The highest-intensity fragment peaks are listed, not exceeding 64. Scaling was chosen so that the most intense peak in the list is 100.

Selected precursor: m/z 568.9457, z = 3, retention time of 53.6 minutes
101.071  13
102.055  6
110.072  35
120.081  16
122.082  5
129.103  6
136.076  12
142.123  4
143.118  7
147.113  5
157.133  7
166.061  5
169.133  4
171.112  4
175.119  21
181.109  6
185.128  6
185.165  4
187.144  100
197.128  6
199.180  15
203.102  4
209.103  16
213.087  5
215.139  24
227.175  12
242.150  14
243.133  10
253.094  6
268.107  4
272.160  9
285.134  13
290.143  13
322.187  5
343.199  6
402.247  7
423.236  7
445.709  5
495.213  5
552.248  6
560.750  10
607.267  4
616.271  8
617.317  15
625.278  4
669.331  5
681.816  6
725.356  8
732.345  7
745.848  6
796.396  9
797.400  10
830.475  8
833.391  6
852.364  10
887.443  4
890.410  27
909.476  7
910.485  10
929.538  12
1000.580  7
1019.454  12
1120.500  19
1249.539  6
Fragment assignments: 102.055 imm E; 110.072 imm H; 120.081 imm F; 143.118 LG-CO internal; 157.133 AL-CO internal; 171.112 LG internal; 175.119 y1+; 185.128 AL internal; 187.144 a2+; 197.128 b2-H2O+; 215.139 b2+; 242.150 LGA internal; 243.133 LE internal; 272.160 b3+; 322.187 y2+; 343.199 b4+; 423.236 y3+; 445.709 y8++; 552.248 y10-NH3++; 560.750 y10++; 616.271 y11-H2O++; 617.317 y5+; 625.278 y11++; 681.816 y12++; 732.345 y6+; 745.848 y14++; 797.400 b8-H2O+; 833.391 y7+; 890.410 y8+; 1019.454 y9+; 1120.500 y10+; 1249.539 y11+
Likeliest peptide: TLGALETEGTDGHTFR (0.99)
PTMs: none | Molecular formula: C72H113N21O27 | Calculated mass: 1703.8115 Da | Protein: Nucleoside diphosphate phosphatase ENTPD5 (ENTPD5, O75356) | Position in protein: 254-269

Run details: The sample was sourced from Homo sapiens. Conditions of this sample: method: Q Exactive, LC-MS/MS. Fragmentation used: HCD.